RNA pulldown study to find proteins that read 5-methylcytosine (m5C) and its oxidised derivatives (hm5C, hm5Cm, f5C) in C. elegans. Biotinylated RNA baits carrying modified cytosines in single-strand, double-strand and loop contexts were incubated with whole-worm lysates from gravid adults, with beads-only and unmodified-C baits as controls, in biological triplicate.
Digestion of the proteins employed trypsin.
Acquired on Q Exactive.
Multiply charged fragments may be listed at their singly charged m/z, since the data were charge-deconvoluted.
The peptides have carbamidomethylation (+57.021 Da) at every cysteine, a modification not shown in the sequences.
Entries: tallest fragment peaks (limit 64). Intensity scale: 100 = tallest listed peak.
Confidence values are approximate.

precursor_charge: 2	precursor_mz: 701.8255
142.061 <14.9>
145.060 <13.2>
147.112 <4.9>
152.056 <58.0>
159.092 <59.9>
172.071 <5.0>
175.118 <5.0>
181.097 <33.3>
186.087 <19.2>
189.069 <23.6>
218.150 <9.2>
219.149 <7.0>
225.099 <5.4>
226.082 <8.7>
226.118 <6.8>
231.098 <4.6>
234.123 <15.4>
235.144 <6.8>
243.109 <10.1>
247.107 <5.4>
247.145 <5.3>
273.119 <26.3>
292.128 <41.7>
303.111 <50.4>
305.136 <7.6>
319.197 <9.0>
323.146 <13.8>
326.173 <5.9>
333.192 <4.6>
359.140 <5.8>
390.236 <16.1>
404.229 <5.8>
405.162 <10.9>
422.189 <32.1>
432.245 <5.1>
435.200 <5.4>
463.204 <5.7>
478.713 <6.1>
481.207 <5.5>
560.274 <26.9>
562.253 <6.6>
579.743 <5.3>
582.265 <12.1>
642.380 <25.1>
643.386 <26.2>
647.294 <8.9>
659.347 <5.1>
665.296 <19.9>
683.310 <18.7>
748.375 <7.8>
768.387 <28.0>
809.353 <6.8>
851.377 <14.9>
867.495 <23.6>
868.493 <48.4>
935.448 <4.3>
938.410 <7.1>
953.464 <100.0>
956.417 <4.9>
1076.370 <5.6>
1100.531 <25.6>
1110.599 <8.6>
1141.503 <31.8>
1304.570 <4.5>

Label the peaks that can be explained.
{"147.112": "y1", "319.197": "y3", "390.236": "y4", "768.387": "y7", "953.464": "y9", "1100.531": "y10", "189.069": "b2", "303.111": "b3", "935.448": "y9-H2O"}

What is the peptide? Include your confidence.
{"MGNFGQTNYAATK": "99%"}

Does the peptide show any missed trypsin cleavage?
No.

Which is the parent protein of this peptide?
(3R)-3-hydroxyacyl-CoA dehydrogenase (dhs-25, Q19246), residues 148 to 160.

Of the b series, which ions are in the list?
b2 and b3.